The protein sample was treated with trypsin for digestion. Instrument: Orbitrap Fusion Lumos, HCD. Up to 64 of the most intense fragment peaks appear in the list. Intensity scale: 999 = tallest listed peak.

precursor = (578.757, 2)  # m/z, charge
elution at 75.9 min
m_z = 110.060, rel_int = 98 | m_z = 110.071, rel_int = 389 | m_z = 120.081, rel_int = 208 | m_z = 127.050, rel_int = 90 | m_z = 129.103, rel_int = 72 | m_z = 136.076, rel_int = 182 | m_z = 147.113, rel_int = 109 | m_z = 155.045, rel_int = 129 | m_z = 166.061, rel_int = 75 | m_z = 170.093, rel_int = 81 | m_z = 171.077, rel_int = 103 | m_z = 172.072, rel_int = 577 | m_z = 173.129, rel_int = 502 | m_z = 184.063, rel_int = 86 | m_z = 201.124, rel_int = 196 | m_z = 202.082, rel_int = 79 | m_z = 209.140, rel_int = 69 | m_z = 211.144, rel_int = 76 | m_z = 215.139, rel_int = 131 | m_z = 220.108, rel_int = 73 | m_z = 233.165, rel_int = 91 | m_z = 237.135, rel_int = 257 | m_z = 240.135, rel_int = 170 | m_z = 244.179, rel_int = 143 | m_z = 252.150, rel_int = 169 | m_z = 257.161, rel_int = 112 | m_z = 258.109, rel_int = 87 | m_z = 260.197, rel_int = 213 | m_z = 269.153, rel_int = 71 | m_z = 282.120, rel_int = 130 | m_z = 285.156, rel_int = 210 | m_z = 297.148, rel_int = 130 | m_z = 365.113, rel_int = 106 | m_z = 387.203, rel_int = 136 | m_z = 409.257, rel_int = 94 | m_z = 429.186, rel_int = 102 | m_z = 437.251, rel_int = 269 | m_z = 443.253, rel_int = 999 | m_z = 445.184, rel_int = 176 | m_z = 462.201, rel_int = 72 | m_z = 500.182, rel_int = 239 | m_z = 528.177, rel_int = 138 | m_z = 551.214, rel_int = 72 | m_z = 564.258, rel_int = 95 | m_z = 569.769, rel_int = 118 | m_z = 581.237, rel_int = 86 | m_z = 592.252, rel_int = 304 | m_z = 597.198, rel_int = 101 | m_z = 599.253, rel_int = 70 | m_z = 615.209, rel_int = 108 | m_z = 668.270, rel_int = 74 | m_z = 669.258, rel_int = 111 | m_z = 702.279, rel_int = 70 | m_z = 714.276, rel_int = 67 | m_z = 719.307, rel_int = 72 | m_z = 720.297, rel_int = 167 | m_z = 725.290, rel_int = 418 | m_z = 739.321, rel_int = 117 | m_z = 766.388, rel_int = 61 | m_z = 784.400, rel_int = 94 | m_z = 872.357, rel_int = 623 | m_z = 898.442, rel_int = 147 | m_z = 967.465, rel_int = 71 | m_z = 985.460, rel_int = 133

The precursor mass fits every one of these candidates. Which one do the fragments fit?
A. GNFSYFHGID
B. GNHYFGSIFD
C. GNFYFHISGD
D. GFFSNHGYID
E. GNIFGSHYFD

GNIFGSHYFD, labeled E.

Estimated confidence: 99%
Peak identities: H immonium = 110.071 | F immonium = 120.081 | Y immonium = 136.076 | b2-NH3 = 155.045 | b2 = 172.072 | a3 = 257.161 | internal GSH = 282.120 | b3 = 285.156 | internal FGSH = 429.186 | internal GSHY = 445.184 | y4 = 581.237 | y5 = 668.270 | y6 = 725.290 | y7 = 872.357